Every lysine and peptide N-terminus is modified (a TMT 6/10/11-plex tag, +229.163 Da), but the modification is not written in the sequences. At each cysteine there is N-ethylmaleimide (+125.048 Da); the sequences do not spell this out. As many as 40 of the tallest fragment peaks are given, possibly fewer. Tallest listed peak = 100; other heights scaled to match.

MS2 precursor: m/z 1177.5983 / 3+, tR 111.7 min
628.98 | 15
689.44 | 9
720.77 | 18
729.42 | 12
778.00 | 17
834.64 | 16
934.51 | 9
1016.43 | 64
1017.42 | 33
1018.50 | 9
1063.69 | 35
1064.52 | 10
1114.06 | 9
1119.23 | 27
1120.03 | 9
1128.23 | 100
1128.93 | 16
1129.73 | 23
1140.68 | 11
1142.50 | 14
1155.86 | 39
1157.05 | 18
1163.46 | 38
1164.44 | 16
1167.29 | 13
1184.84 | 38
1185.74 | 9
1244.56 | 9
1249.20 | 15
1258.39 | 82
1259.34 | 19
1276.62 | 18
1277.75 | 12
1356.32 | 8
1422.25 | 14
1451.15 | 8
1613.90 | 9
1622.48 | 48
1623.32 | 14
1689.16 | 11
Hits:
#1 DLLNKVDSD(-18.01)NLCTEEIFPTEGAGTDLR, probability 20%
#2 DLLNKVDS(-18.01)DNLCTEEIFPTEGAGTDLR, probability 10%
#3 D(-18.01)LLNKVDSDNLCTEEIFPTEGAGTDLR, probability 5%
#4 DLLNKVD(-18.01)SDNLCTEEIFPTEGAGTDLR, probability 5%
The site of the modification is ambiguous.
Observed mass: 3529.773 Da
Peaks accounted for, taking the likeliest candidate: 628.98 is b_7^2, 689.44 is y_7, 720.77 is b_9^2, 778.00 is b_10^2, 834.64 is b_11^2, 1016.43 is y_10, 1017.42 is y_10 isotope, 1063.69 is b_14^2, 1119.23 is b_15-H2O^2, 1128.23 is b_15^2, 1128.93 is y_20-H2O^2, 1163.46 is y_11, 1164.44 is y_11 isotope, 1184.84 is b_16^2, 1249.20 is b_17-H2O^2, 1258.39 is b_17^2, 1276.62 is y_12, 1277.75 is y_12 isotope, 1622.48 is b_25^2

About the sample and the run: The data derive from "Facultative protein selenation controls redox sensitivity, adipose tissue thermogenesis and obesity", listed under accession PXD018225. Sample species: Mus musculus. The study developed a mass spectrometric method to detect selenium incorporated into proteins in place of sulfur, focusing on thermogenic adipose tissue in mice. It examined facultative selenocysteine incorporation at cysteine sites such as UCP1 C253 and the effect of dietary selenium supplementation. Peptides were generated by digestion with trypsin. Fragmentation was carried out by CID, with LTQ Orbitrap Velos as the instrument. Fragment tolerance: 0.5 m/z.